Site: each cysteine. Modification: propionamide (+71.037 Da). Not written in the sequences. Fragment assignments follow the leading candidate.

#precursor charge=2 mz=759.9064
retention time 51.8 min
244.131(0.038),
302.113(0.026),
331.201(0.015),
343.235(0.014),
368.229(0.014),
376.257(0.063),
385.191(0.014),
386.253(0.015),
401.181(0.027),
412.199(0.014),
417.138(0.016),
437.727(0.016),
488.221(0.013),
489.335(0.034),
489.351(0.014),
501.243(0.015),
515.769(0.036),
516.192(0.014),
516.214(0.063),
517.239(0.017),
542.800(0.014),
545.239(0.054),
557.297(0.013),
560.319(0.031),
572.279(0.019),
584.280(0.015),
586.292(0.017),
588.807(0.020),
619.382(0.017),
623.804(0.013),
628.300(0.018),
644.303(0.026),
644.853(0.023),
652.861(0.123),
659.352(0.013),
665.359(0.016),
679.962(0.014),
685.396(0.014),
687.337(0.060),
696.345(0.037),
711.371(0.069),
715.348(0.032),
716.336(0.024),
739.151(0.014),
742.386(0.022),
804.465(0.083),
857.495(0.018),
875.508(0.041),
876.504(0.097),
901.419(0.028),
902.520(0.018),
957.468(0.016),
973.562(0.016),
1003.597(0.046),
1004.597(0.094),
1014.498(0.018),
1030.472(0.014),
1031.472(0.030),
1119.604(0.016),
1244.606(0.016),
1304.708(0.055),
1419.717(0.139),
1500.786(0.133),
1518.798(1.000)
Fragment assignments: y3 +TKK 376.257 | y4 +I 489.335 | y6 +WE 804.465 | y7 +A 875.508 | y8 +K 1003.597 | y10 +WD 1304.708 | y10^2 652.861 | y11 +D 1419.717 | b3 +VDW 401.181 | b4 +D 516.214 | b5 +K 644.303 | b6 +A 715.348 | b7 +W 901.419 | b8 +E 1030.472 | b9^2 +I 572.279 | b10 +T 1244.606 | y7-H2O 857.495 | precursor 1518.798 | internal-ITK 343.235 | internal-DWDK 545.239
Top hit: VDWDKAWEITKK
Assignment confidence: 99%
Theoretical neutral mass: 1517.7878 Da; Cleavages seen: 10 of 11; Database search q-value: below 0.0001; Protein match: Glycogen phosphorylase, brain form (PYGB, P11216); Taxon: Homo sapiens

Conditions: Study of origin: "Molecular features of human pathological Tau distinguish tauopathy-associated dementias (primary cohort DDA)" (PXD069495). The biological source of the sample is Homo sapiens. Experimental condition: material: cerebral cortex; clinical group: Alzheimer disease; extract: sarkosyl-insoluble fraction. Protein digestion was performed with trypsin. Data were collected on timsTOF Pro.